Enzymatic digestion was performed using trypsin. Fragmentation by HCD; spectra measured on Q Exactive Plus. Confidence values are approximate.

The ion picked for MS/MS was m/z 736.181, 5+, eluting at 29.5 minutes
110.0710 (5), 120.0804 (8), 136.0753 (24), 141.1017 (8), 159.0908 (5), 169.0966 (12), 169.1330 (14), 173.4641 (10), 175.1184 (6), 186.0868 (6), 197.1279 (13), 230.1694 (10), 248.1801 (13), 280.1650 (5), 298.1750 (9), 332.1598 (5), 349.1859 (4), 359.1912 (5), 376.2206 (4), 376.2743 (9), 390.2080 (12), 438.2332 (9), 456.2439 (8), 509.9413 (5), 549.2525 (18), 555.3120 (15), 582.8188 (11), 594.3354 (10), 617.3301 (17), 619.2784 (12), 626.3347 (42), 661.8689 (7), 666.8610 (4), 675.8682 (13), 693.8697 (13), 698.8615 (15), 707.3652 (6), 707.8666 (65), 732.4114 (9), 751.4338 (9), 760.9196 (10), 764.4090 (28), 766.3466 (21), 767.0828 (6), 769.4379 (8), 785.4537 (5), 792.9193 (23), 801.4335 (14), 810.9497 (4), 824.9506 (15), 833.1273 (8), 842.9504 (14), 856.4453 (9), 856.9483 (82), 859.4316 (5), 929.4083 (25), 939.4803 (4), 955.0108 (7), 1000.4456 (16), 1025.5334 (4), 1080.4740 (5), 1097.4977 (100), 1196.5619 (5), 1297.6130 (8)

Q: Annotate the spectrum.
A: 175.1184 [y1 +R], 390.2080 [y3 +SQ], 619.2784 [y5 +ND], 766.3466 [y6 +F], 929.4083 [y7 +Y], 1000.4456 [y8 +A], 1097.4977 [y9 +P], 549.2525 [y9++], 1196.5619 [y10 +V], 1297.6130 [y11 +T], 582.8188 [b6++], 626.3347 [b7++ +S], 707.8666 [b8++ +Y], 764.4090 [b9++ +L], 792.9193 [b10++ +G], 856.9483 [b11++ +Q], 955.0108 [b13++ +PV], 1080.4740 [y9-NH3], 617.3301 [b7-H2O++], 698.8615 [b8-H2O++], 141.1017 [internal PA-CO], 169.0966 [internal PA], 169.1330 [internal PV-CO], 186.0868 [internal GQ], 197.1279 [internal PV], 280.1650 [internal PVT-H2O], 298.1750 [internal PVT], 332.1598 [internal PAY], 359.1912 [internal VTSA], 456.2439 [internal PVTSA], 555.3120 [internal PVTSAV], 120.0804 [immonium F], 136.0753 [immonium Y], 230.1694 [whole tag]

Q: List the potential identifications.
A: [+229.1629]-M[+15.9949]K[+229.1629]ETAESYLGQPVTSAVITVPAYFNDSQR - 99%

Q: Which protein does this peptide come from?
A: Heat shock protein 70-like protein (CTHT_0007430, G0RYP6, Chaetomium thermophilum), residues 125 to 153.

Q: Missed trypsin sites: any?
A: Yes: after K2 (1 in all).

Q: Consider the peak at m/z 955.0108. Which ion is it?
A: For m/z 955.0108, the assignment is b13++: the first 13 residues (MKETAESYLGQPV), charge 2+.

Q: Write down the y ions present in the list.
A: y1, y3, y5, y6, y7, y8, y9, y10 and y11.